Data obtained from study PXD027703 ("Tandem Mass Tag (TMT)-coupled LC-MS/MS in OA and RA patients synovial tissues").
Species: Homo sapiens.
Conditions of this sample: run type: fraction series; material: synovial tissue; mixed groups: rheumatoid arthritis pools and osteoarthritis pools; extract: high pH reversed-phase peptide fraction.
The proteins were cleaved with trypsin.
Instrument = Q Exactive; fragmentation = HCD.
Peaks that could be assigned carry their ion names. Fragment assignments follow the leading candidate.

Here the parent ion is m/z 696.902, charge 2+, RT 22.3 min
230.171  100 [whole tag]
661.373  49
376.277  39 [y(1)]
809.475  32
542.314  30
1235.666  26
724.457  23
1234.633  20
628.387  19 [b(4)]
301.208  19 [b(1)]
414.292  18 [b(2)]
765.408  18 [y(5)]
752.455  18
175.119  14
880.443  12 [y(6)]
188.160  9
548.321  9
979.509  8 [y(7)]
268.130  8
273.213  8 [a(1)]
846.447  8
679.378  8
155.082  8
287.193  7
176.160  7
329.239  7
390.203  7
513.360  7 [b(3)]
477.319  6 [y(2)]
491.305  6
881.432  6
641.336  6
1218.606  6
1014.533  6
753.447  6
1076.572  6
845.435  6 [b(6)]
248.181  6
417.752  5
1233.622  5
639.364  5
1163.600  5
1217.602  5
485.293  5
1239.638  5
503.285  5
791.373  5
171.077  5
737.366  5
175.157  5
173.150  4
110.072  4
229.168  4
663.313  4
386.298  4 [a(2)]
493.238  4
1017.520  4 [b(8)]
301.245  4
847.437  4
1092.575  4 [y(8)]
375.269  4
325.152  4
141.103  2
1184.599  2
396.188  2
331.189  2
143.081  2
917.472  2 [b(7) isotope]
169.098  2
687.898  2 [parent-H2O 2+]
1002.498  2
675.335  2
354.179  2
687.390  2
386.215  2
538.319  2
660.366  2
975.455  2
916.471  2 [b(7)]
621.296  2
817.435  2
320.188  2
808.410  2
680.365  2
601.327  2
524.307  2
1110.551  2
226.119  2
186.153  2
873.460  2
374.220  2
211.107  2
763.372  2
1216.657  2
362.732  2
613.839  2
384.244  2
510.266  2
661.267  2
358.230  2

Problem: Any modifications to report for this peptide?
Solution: Yes, it has a TMT 6/10/11-plex tag on the N-terminus, carbamidomethylation on C6 and a TMT 6/10/11-plex tag on K9.

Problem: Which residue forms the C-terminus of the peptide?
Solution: K (lysine).

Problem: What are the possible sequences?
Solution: [TMT6plex]-ALVDGC[Carbamidomethyl]ATK[TMT6plex] [0.99]

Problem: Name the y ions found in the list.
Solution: y1, y2, y5, y6, y7 and y8.

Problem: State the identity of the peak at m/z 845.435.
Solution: Assignment for m/z 845.435: b(6), i.e. the first 6 residues (ALVDGC), charge 1+.